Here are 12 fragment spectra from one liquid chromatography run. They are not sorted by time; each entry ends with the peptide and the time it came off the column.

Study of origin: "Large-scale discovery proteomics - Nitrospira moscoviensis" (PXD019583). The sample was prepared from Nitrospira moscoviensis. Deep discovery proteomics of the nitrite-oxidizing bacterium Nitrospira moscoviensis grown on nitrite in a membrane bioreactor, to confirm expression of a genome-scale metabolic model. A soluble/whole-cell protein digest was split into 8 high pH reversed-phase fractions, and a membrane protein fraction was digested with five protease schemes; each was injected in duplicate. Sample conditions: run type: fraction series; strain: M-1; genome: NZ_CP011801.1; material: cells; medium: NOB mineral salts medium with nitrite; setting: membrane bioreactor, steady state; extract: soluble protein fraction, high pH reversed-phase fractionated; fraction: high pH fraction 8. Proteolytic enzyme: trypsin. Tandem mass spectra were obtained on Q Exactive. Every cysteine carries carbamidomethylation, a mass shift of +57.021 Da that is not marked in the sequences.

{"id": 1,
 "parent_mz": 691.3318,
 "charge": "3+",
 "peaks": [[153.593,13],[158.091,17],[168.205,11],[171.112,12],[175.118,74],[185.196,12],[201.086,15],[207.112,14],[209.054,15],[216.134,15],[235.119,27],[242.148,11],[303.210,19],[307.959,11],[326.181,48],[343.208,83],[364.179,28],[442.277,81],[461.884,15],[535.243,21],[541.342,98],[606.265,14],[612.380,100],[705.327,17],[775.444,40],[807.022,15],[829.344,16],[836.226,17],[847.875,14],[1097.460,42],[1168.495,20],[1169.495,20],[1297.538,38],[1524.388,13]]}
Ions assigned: {"158.09": "y1-NH3", "171.11": "AV internal", "175.12": "y1", "201.09": "AE internal", "326.18": "y3-NH3", "343.21": "y3", "442.28": "y4", "541.34": "y5", "606.27": "b5", "612.38": "y6", "705.33": "b6", "775.44": "y7", "1097.46": "b10", "1168.50": "b11", "1169.50": "b11 isotope", "1297.54": "b12"}
Likeliest peptide: FTGYHVDGGYAEYAVVPAR (confidence 99%)
Eluted at 63.7 min

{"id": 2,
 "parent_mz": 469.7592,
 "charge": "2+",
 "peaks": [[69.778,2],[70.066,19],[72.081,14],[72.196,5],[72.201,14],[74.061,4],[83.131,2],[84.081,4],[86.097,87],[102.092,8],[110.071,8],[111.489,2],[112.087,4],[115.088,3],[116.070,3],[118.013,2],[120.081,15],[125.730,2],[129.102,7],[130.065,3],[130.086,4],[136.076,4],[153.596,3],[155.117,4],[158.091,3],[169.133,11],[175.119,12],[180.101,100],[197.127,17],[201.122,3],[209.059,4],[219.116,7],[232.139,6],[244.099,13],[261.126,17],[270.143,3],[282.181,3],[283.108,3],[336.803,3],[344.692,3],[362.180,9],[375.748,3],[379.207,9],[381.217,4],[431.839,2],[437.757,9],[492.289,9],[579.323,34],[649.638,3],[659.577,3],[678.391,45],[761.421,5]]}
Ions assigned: {"72.08": "imm. V", "86.10": "imm. L/I", "112.09": "imm. R-NH3", "120.08": "imm. F", "158.09": "y1-NH3", "175.12": "y1", "197.13": "b2-CH4SO", "201.12": "SI internal", "232.14": "y2", "261.13": "b2", "362.18": "y3-NH3", "379.21": "y3", "437.76": "parent-CH4SO(2+)", "492.29": "y4", "579.32": "y5", "678.39": "y6"}
Likeliest peptide: LM(ox)VSIFGR (confidence 99%)
Eluted at 56.0 min

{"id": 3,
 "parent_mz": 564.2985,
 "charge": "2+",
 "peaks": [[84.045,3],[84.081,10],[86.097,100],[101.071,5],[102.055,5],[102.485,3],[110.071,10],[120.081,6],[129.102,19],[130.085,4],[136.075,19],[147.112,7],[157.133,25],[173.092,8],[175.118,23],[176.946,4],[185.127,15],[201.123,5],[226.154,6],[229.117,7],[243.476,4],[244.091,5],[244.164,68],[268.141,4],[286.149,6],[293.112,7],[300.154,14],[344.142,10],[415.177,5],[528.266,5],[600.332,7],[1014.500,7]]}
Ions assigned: {"84.05": "imm. Q-NH3", "84.08": "imm. K-NH3", "86.10": "imm. L/I", "101.07": "imm. Q", "129.10": "y1-H2O", "130.09": "y1-NH3", "147.11": "y1", "157.13": "a2", "185.13": "b2", "201.12": "DL-CO internal", "226.15": "y2-H2O", "229.12": "DL internal", "244.09": "QD internal", "244.16": "y2", "300.15": "b3", "344.14": "DLD internal", "415.18": "ADLD internal", "528.27": "b5", "600.33": "y5", "1014.50": "y9"}
Likeliest peptide: IADLDIQDPK (confidence 99%)
Eluted at 42.6 min

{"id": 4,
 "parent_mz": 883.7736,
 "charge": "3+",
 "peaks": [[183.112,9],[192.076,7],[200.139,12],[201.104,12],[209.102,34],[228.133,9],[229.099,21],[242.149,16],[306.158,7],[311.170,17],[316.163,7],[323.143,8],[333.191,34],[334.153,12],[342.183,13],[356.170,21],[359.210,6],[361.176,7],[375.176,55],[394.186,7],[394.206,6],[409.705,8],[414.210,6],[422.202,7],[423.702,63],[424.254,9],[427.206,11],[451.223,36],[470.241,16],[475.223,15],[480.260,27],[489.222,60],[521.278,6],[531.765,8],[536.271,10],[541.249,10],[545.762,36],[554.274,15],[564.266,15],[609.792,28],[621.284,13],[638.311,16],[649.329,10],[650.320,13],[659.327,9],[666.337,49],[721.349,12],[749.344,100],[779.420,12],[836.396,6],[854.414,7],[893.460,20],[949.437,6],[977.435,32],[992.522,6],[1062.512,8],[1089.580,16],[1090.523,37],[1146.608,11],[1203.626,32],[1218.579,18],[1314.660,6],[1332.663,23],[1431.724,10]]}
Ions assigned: {"200.14": "QV-CO internal", "201.10": "PM-CO internal", "209.10": "b2", "228.13": "QV internal", "229.10": "PM internal", "242.15": "LQ internal", "306.16": "WF-CO internal", "311.17": "PVN internal", "316.16": "y2-NH3", "323.14": "HGQ internal", "333.19": "y2", "334.15": "WF internal", "342.18": "PML internal", "356.17": "b3", "375.18": "b7(2+)", "414.21": "NIW internal", "423.70": "b8(2+)", "424.25": "PVNI internal", "427.21": "b4", "470.24": "QPML internal", "480.26": "y3", "489.22": "b9(2+)", "536.27": "a5", "545.76": "b10(2+)", "564.27": "b5", "609.79": "b11(2+)", "621.28": "b6", "650.32": "b12-H2O(2+)", "659.33": "b12(2+)", "666.34": "y4", "721.35": "a7", "749.34": "b7", "779.42": "y5", "893.46": "y6", "949.44": "a9", "977.44": "b9", "992.52": "y7", "1089.58": "y8", "1090.52": "b10", "1146.61": "y9", "1203.63": "y10", "1218.58": "b11", "1314.66": "y11-H2O", "1332.66": "y11", "1431.72": "y12"}
Likeliest peptide: AHFAHGQPMLQVEGGPVNIWFWK (confidence 99%)
Eluted at 88.1 min

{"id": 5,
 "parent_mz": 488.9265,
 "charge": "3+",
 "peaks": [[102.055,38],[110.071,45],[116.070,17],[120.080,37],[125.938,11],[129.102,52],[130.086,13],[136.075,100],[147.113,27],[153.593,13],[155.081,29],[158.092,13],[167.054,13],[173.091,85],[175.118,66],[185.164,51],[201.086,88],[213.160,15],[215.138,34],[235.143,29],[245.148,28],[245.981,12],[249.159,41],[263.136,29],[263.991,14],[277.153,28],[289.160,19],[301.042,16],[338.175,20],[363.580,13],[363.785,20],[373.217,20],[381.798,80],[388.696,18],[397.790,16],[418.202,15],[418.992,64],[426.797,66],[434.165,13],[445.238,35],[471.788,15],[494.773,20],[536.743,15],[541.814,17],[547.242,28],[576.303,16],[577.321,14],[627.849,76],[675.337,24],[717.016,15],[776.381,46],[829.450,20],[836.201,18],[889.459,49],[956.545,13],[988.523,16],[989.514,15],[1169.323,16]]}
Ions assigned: {"102.06": "imm. E", "136.08": "imm. Y", "158.09": "y1-NH3", "173.09": "a2", "175.12": "y1", "201.09": "b2", "289.16": "y3", "338.18": "y6(2+)", "388.70": "y7(2+)", "418.20": "y4", "445.24": "y8(2+)", "494.77": "y9(2+)", "547.24": "y5", "576.30": "b5", "675.34": "y6", "776.38": "y7", "889.46": "y8", "988.52": "y9"}
Likeliest peptide: AEIYVLTKEEGGR (confidence 99%)
Eluted at 38.0 min

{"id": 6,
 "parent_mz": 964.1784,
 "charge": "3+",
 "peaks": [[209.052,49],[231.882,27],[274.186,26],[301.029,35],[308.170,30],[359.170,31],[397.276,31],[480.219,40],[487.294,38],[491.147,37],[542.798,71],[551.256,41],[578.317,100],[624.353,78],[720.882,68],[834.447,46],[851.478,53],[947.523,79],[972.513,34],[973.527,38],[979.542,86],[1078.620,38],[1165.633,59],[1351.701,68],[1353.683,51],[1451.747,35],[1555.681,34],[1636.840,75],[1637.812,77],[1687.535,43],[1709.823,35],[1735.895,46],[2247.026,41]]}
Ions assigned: {"274.19": "y2", "308.17": "HAV internal", "480.22": "b5", "487.29": "y4", "542.80": "b11(2+)", "551.26": "b6", "578.32": "b12(2+)", "624.35": "y5", "720.88": "b15(2+)", "834.45": "b9", "851.48": "y7", "947.52": "b10", "972.51": "y18(2+)", "979.54": "y8", "1078.62": "y9", "1165.63": "y10", "1351.70": "y12", "1636.84": "y15", "1735.90": "y16"}
Likeliest peptide: GGVEHAAVLLHAVGEVGESVQQVHNVVR (confidence 99%)
Eluted at 79.4 min

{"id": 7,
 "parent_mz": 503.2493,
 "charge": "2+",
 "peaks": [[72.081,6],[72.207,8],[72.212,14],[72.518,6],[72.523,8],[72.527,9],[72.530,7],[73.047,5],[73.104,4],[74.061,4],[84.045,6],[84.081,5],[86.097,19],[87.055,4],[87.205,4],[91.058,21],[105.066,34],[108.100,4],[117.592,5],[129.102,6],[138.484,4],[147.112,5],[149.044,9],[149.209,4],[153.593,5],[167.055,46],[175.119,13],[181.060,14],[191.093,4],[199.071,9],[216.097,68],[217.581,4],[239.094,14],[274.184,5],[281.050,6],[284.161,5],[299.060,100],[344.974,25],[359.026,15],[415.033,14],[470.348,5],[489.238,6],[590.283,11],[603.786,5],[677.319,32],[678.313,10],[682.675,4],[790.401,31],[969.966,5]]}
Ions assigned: {"74.06": "imm. T", "84.05": "imm. E-H2O", "86.10": "imm. L/I", "175.12": "y1", "199.07": "b2-NH3", "216.10": "b2", "489.24": "y4", "590.28": "y5", "677.32": "y6", "790.40": "y7"}
Likeliest peptide: SQISTGQER (confidence 99%)
Eluted at 6.2 min

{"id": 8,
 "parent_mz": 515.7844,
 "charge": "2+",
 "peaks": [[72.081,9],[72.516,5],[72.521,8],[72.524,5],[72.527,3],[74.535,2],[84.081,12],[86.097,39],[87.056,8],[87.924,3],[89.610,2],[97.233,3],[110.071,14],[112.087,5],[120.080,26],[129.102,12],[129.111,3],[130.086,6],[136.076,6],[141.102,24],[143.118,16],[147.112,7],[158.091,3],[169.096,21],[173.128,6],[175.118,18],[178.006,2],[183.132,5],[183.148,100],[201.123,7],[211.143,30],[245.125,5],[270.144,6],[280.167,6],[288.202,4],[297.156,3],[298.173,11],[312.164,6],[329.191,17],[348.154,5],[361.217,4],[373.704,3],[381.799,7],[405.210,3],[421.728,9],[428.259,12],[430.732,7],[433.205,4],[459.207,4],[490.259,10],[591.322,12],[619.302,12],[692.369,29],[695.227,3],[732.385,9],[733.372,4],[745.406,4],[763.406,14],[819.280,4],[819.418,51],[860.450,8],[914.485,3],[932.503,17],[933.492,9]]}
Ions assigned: {"72.08": "imm. V", "86.10": "imm. L/I", "112.09": "imm. R-NH3", "129.11": "imm. R", "136.08": "imm. Y", "143.12": "a2", "158.09": "y1-NH3", "175.12": "y1", "270.14": "PAT internal", "312.16": "y3-NH3", "329.19": "y3", "421.73": "y8-H2O(2+)", "428.26": "y4", "430.73": "y8(2+)", "433.21": "PATY internal", "591.32": "y5", "692.37": "y6", "763.41": "y7", "860.45": "y8"}
Likeliest peptide: GIPATYVPGR (confidence 99%)
Eluted at 38.5 min

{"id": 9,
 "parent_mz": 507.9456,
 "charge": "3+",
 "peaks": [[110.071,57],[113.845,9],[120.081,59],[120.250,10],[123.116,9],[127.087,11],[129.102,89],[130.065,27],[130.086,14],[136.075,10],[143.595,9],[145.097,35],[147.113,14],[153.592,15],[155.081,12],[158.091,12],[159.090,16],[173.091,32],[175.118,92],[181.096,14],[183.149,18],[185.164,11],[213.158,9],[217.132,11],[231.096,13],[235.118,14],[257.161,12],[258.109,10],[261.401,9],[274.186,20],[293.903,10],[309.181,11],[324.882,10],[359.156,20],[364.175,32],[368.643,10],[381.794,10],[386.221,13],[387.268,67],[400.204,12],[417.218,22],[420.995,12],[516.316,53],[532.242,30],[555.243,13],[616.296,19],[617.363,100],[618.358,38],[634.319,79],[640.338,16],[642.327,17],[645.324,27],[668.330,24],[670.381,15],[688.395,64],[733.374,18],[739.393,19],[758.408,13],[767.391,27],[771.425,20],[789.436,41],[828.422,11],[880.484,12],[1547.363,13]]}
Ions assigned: {"120.08": "imm. F", "145.10": "TA-CO internal", "155.08": "TA-H2O internal", "158.09": "y1-NH3", "173.09": "TA internal", "175.12": "y1", "185.16": "IV-CO internal", "213.16": "IV internal", "231.10": "TE internal", "257.16": "y2-NH3", "258.11": "AGE internal", "274.19": "y2", "309.18": "y5(2+)", "359.16": "TAGE internal", "386.22": "y7-H2O(2+)", "387.27": "y3", "516.32": "y4", "616.30": "b6-H2O", "617.36": "y5", "634.32": "b6", "670.38": "y6-H2O", "688.40": "y6", "733.37": "b7", "771.43": "y7-H2O", "789.44": "y7"}
Likeliest peptide: KFTAGEVTATEIVR (confidence 99%)
Likely also present: RPEDGIVLIDQNR [z=3] - y3 417.22, y4 532.24, y5 645.32, b6 668.33, y6 758.41, b8 880.48
Eluted at 43.9 min

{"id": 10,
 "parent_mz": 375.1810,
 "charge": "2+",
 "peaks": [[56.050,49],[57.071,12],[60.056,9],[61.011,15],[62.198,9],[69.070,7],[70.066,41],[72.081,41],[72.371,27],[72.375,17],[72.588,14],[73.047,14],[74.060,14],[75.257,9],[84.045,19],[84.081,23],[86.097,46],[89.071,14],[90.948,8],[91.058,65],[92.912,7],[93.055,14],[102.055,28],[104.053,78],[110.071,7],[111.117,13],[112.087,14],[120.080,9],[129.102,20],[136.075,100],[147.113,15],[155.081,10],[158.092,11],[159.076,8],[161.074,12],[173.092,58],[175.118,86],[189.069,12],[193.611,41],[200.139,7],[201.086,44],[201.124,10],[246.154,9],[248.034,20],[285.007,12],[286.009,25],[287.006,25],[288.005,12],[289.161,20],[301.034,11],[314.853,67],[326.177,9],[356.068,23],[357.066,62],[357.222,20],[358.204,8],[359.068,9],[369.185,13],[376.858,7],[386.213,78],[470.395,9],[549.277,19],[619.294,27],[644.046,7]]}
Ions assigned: {"70.07": "imm. P", "84.05": "imm. E-H2O", "102.06": "imm. E", "112.09": "imm. R-NH3", "136.08": "imm. Y", "158.09": "y1-NH3", "173.09": "a2", "175.12": "y1", "193.61": "y4(2+)", "201.09": "b2", "289.16": "y3", "369.19": "y4-NH3", "386.21": "y4", "549.28": "y5"}
Likeliest peptide: AEYPGGR (confidence 98%)
Eluted at 9.4 min

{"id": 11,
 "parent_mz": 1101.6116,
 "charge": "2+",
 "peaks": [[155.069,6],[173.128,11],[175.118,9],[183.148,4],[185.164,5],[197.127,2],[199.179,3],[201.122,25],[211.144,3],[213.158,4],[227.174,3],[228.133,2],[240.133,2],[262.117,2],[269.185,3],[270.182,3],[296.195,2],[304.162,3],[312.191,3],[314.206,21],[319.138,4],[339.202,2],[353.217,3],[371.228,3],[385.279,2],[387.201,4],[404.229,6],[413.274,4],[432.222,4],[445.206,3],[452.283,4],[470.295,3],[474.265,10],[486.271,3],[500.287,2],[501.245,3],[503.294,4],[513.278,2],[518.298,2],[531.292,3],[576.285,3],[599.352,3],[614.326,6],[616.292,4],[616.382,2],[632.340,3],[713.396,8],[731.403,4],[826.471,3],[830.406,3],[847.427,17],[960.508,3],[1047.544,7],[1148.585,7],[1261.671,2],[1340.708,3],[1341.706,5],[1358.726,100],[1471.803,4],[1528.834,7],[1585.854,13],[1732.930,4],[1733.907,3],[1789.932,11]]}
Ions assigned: {"173.13": "a2", "175.12": "y1", "183.15": "IP-CO internal", "185.16": "VL-CO internal", "201.12": "b2", "211.14": "IP internal", "213.16": "VL internal", "228.13": "GGI internal", "262.12": "GFG internal", "270.18": "LVG internal", "296.20": "b3-H2O", "304.16": "y2", "312.19": "PLT internal", "314.21": "b3", "319.14": "GFGG internal", "385.28": "a4", "413.27": "b4", "445.21": "PFEA internal", "452.28": "b5-H2O", "470.30": "b5", "474.27": "y4", "599.35": "b6-H2O", "713.40": "b8-H2O", "731.40": "b8", "826.47": "b9-H2O", "830.41": "y7-NH3", "847.43": "y7", "960.51": "y8", "1047.54": "y9", "1148.59": "y10", "1261.67": "y11", "1340.71": "y12-H2O", "1341.71": "y12-NH3", "1358.73": "y12", "1471.80": "y13", "1528.83": "y14", "1585.85": "y15", "1732.93": "y16", "1789.93": "y17"}
Likeliest peptide: TVLVGFGGIPLTSLPFEAVER (confidence 99%)
Eluted at 103.0 min

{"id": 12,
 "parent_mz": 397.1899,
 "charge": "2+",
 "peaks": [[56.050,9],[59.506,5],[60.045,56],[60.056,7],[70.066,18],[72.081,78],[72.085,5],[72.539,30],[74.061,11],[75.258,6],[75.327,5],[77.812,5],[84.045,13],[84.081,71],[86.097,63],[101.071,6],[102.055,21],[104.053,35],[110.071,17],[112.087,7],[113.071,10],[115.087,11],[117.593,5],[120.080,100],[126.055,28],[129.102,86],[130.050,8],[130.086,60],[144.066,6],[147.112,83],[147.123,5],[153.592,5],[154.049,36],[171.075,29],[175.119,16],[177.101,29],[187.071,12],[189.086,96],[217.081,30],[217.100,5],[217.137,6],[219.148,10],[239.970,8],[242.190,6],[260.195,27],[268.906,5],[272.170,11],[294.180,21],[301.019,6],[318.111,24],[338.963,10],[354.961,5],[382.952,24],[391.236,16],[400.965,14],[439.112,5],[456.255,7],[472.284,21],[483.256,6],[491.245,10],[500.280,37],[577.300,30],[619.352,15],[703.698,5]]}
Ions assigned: {"60.05": "a1", "84.05": "imm. E-H2O", "84.08": "imm. K-NH3", "86.10": "imm. L/I", "102.06": "imm. E", "104.05": "imm. M", "129.10": "y1-H2O", "130.09": "y1-NH3", "147.11": "y1", "189.09": "a2", "217.08": "b2", "260.20": "y2", "318.11": "GEM internal", "391.24": "y3", "577.30": "y5"}
Likeliest peptide: SEGEMLK (confidence 90%)
Eluted at 10.4 min